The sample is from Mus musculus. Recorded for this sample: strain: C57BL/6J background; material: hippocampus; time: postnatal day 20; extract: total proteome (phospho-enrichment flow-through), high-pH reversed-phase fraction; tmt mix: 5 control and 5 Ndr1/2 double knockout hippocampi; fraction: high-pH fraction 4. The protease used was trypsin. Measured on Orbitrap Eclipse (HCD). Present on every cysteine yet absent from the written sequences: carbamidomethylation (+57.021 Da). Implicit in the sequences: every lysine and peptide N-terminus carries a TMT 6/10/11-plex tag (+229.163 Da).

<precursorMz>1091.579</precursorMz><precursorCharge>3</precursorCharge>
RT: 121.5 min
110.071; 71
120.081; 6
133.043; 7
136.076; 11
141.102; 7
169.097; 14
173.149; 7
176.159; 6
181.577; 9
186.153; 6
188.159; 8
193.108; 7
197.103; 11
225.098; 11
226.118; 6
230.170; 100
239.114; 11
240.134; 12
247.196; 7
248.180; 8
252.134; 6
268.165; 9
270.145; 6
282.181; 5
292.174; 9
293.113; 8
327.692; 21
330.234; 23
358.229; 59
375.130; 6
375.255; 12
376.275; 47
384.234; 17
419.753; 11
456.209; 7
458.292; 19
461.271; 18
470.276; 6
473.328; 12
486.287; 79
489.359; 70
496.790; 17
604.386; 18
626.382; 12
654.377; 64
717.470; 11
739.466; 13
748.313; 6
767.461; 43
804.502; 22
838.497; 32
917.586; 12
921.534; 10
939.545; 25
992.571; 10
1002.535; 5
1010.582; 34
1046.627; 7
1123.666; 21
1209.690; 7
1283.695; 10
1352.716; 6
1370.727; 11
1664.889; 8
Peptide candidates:
* QQPALATALCSHTPAASEYELSLDLK 99%
Modifications: only the fixed ones
Molecular formula: C138[13C]8H236N34[15N]2O46S
Monoisotopic mass: 3271.7164 Da
Explained intensity: 82%
Cleavages seen: 19 of 25
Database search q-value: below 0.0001
Protein: IQ motif and SEC7 domain-containing protein 3 (Iqsec3, Q3TES0)
Observed mass: 3271.715 Da
Residues whose order the peaks leave open: P3-A4, H12-T13, P14-E18
Fragment ions: {"110.071": "immonium H", "133.043": "immonium C(cam)", "136.076": "immonium Y", "141.102": "internal PA-CO", "169.097": "internal PA", "197.103": "internal SH-CO", "225.098": "internal SH", "226.118": "internal QP", "230.170": "cleaved tag", "239.114": "internal HT", "240.134": "internal PAA", "252.134": "internal TPA-H2O", "270.145": "internal TPA", "282.181": "internal PAL", "293.113": "internal EY", "330.234": "a1", "358.229": "b1", "376.275": "y1", "456.209": "internal PAASE", "458.292": "a2", "486.287": "b2", "489.359": "y2", "604.386": "y3", "626.382": "a4", "654.377": "b4", "717.470": "y4", "739.466": "a5", "767.461": "b5", "804.502": "y5", "838.497": "b6", "917.586": "y6", "921.534": "b7-H2O", "939.545": "b7", "992.571": "b8-H2O", "1010.582": "b8", "1046.627": "y7", "1123.666": "b9", "1209.690": "y8", "1283.695": "b10", "1352.716": "b11-H2O", "1370.727": "b11", "1664.889": "y13"}